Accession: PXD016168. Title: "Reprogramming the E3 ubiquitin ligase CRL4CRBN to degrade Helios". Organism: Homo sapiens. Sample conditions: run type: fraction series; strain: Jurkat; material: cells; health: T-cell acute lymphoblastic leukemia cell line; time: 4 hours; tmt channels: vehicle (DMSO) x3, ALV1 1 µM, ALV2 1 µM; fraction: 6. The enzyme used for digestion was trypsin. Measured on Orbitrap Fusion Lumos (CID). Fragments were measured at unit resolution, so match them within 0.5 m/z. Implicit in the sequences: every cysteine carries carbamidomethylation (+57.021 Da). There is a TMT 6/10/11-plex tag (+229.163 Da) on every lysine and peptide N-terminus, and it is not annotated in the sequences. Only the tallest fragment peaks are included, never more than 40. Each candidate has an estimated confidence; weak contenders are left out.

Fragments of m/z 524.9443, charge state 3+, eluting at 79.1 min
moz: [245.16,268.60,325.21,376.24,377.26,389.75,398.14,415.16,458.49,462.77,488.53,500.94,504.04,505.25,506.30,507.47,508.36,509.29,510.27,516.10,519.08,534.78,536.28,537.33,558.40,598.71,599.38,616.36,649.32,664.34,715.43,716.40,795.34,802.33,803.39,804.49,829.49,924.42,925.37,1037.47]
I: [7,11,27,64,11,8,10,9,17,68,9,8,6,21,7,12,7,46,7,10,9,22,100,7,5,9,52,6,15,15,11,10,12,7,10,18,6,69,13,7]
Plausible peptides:
* YEAAMELCK (0.99)
Modified residues: only the fixed ones
Error: +1.1 ppm
Matched intensity: 67%
Protein: Zinc finger C3H1 domain-containing protein (ZFC3H1, O60293)
Protein positions: 1618-1626
Organism: Homo sapiens
Neutral mass: 1571.811 Da
Residues whose order the peaks leave open: Y1-A4
Annotation: 536.28 is y2, 924.42 is b6, 462.77 is b6(2+), 376.24 is y1, 599.38 is b8(2+), 325.21 is y3(2+), 505.25 is b2-NH3, 664.34 is b4, 649.32 is y3, 925.37 is b6 iso1, 795.34 is b5, 268.60 is y2(2+), 377.26 is y1 iso1, 398.14 is b5(2+), 1037.47 is b7, 506.30 is b2-NH3 iso1, 537.33 is y2 iso1